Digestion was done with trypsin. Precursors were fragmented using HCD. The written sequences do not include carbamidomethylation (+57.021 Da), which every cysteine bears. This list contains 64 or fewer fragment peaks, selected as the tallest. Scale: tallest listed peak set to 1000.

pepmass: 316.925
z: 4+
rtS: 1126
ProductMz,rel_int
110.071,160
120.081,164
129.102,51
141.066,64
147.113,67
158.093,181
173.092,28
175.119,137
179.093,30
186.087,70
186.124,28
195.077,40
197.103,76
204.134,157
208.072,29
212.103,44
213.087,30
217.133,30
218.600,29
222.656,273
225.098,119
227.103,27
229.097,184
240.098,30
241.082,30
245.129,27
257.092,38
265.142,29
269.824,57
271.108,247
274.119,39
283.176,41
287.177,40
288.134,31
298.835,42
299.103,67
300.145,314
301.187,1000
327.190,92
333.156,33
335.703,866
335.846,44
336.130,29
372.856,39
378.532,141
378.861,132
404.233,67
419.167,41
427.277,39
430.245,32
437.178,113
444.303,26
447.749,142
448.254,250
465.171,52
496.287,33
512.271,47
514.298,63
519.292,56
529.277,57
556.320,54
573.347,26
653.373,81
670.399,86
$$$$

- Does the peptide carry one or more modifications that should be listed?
  No, there is none to report.

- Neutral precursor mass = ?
  1263.671 Da, which is the difference m/z − 1.00728 multiplied by 4.

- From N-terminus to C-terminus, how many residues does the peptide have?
  10 residues long.

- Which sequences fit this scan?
  #1 IQESHPELRR	99%

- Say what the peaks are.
  175.12,y1
444.30,y3
222.66,y3++
573.35,y4
287.18,y4++
670.40,y5
335.70,y5++
404.23,y6++
269.82,y6+++
447.75,y7++
298.84,y7+++
512.27,y8++
158.09,y1-NH3
427.28,y3-NH3
556.32,y4-NH3
653.37,y5-NH3
327.19,y5-NH3++
496.29,int PELR
110.07,Imm-H

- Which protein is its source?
  Sideroflexin-1 (SFXN1, Q9H9B4), residues 306 to 315.

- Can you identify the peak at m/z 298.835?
  m/z 298.835 is labelled y7+++, which refers to the last 7 residues (SHPELRR), charge 3+.